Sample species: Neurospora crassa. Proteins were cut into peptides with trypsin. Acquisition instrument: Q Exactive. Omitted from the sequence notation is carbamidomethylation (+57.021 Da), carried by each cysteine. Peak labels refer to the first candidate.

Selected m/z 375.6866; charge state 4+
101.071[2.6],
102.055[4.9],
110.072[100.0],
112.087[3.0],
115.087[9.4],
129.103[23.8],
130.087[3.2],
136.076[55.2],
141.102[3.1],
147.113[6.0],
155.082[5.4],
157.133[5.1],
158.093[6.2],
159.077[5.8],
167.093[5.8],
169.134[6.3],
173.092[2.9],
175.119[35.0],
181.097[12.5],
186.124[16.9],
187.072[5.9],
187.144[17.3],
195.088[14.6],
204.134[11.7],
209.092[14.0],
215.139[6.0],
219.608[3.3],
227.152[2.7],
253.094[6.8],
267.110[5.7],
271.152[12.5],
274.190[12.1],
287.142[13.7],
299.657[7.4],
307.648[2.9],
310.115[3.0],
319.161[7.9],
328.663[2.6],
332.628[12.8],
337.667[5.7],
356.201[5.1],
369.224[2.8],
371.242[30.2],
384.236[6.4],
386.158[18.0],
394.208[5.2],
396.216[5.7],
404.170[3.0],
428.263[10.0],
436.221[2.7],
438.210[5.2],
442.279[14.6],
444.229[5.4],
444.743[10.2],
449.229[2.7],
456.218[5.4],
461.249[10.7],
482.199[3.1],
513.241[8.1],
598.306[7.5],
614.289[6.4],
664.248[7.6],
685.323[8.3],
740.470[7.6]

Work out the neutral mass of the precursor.
Multiplying (m/z − 1.00728) by 4 gives a neutral mass of 1498.717 Da.

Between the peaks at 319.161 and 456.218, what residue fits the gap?
The gap comes to 137.057. The residue that fits is histidine (H), residue mass 137.059.

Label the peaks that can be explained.
147.11 = y1+, 204.13 = y2+, 319.16 = y3+, 456.22 = y4+, 513.24 = y5+, 614.29 = y6+, 307.65 = y6++, 685.32 = y7+, 195.09 = b2+, 438.21 = b4+, 219.61 = b4++, 129.10 = y1-H2O+, 130.09 = y1-NH3+, 186.12 = y2-H2O+, 167.09 = a2+, 310.12 = int GHD, 110.07 = imm. H, 136.08 = imm. Y

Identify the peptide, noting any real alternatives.
HGKDYTLATGHDGK
How sure: 0.99

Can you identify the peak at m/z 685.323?
Ion y7+ is the peak at m/z 685.323: the last 7 residues (ATGHDGK), charge 1+.

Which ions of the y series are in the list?
y1, y2, y3, y4, y5, y6 and y7.

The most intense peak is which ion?
Peak m/z 110.072 -> imm. H: the immonium ion of histidine.

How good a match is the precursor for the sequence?
Theoretical m/z 375.6864; mass error +0.6 ppm.